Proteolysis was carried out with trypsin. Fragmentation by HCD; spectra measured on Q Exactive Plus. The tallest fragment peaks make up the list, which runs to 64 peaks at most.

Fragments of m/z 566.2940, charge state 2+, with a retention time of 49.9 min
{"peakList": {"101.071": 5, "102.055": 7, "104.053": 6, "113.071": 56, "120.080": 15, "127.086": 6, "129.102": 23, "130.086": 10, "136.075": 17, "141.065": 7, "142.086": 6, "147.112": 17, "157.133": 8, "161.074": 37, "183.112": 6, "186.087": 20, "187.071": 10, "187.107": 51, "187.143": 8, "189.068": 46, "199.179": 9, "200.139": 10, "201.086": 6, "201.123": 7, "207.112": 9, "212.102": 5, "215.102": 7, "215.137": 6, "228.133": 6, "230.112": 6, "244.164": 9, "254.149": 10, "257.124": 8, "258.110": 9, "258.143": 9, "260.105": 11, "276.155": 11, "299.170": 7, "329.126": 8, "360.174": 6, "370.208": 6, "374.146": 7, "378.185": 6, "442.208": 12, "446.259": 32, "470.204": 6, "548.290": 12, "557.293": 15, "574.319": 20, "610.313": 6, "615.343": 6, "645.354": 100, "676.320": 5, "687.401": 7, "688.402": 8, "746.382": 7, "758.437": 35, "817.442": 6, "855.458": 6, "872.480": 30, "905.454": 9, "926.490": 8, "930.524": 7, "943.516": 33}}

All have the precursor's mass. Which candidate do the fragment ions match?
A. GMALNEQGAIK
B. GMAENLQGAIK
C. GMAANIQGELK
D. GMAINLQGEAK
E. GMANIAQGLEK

Option: E; peptide: GMANIAQGLEK. Matched b and y ions: 6 for A, 5 for B, 8 for C, 6 for D and 11 for E.

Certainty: near certain, 99%
Annotation:
101.071  Imm-Q
102.055  Imm-E
104.053  Imm-M
129.102  y1-H2O
130.086  y1-NH3
147.112  y1
161.074  a2
186.087  internal AN
189.068  b2
200.139  internal NI-CO
228.133  internal NI
257.124  internal AQG
258.143  y2-H2O
260.105  b3
276.155  y2
299.170  internal ANI
370.208  internal ANIA
374.146  b4
446.259  y4
470.204  b5-NH3
557.293  parent-H2O^2
574.319  y5
645.354  y6
758.437  y7
855.458  y8-NH3
872.480  y8
926.490  y9-NH3
943.516  y9